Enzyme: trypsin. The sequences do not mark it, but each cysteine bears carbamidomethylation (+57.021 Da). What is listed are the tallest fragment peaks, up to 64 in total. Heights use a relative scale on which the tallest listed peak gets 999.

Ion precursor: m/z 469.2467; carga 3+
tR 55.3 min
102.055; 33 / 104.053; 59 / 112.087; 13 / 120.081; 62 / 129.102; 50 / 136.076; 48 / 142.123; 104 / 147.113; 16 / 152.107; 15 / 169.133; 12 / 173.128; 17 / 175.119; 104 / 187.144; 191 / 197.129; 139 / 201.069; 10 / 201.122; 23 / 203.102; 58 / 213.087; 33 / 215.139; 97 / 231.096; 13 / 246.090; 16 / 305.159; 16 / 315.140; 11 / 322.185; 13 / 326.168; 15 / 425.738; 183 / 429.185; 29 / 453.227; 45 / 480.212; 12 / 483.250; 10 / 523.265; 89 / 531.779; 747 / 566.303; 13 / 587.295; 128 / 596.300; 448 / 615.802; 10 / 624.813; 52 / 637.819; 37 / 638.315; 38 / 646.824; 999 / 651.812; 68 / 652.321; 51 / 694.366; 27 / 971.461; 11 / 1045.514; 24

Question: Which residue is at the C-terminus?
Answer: Arginine [R].

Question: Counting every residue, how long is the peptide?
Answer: 11 residues.

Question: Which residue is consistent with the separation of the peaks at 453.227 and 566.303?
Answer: Measured gap 113.076 versus residue mass 113.084: a match to leucine or isoleucine (L/I).

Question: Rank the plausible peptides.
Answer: ITEPDRQIMFR (prob. 99%)

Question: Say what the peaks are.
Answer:
646.824  y10++
531.779  y8++
596.300  y9++
187.144  a2+
425.738  y6++
197.129  b2-H2O+
587.295  y9-H2O++
175.119  y1+
215.139  b2+
523.265  y8-NH3++
120.081  imm. F
104.053  imm. M
203.102  internal TE-CO
453.227  y3+
638.315  y10-NH3++
637.819  y10-H2O++
213.087  internal PD
102.055  imm. E
694.366  y5+
1045.514  y8-NH3+
305.159  y2-NH3+
326.168  b3-H2O+
231.096  internal TE
566.303  y4+
322.185  y2+
112.087  imm. R-NH3
483.250  y7++

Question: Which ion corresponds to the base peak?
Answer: m/z 646.824 is y10++: the last 10 residues (TEPDRQIMFR), charge 2+.

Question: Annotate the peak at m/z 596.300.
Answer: m/z 596.300 is assigned as y9++, that is, the last 9 residues (EPDRQIMFR), charge 2+.